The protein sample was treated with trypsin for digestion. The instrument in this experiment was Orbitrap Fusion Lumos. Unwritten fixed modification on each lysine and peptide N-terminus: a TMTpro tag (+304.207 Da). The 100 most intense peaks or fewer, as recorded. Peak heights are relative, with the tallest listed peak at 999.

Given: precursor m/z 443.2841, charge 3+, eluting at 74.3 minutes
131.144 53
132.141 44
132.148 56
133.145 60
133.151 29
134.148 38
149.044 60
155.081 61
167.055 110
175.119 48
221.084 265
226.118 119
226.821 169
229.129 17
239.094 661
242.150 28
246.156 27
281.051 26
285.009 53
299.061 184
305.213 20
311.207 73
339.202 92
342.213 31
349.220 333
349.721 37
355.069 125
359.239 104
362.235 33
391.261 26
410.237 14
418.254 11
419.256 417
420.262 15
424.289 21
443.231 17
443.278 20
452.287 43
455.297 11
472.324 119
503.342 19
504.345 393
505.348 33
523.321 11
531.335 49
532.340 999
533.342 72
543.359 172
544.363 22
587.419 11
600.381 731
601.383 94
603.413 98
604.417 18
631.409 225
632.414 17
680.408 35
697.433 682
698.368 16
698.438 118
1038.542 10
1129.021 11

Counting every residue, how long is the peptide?
11 residues.

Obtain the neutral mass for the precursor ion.
That works out to 1326.830 Da: (m/z − 1.00728) × 3.

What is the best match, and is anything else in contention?
GGLVPGALLAR
Match confidence: very strong

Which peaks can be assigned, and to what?
131.144 -> tag reporter | 132.141 -> tag reporter | 132.148 -> tag reporter | 133.145 -> tag reporter | 133.151 -> tag reporter | 134.148 -> tag reporter | 155.081 -> internal-PG | 175.119 -> y_1 | 226.118 -> internal-PGA | 229.129 -> y_2-NH3 | 242.150 -> internal-GAL | 246.156 -> y_2 | 305.213 -> cleaved tag | 339.202 -> internal-PGAL | 342.213 -> y_3-NH3 | 349.220 -> y_7(2+) | 349.721 -> y_7(2+) M+1 | 359.239 -> y_3 | 362.235 -> b_1 | 391.261 -> a_2 | 419.256 -> b_2 | 420.262 -> b_2 M+1 | 452.287 -> internal-PGALL | 455.297 -> y_9(2+) | 472.324 -> y_4 | 504.345 -> a_3 | 505.348 -> a_3 M+1 | 523.321 -> internal-PGALLA | 532.340 -> b_3 | 533.342 -> b_3 M+1 | 543.359 -> y_5 | 544.363 -> y_5 M+1 | 600.381 -> y_6 | 601.383 -> y_6 M+1 | 603.413 -> a_4 | 604.417 -> a_4 M+1 | 631.409 -> b_4 | 632.414 -> b_4 M+1 | 680.408 -> y_7-NH3 | 697.433 -> y_7 | 698.438 -> y_7 M+1

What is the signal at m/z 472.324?
That's y_4 at m/z 472.324, in other words the last 4 residues (LLAR), charge 1+.

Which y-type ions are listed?
y1, y2, y3, y4, y5, y6, y7 and y9.

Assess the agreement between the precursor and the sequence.
The error is -0.3 ppm, given a calculated m/z of 443.2842.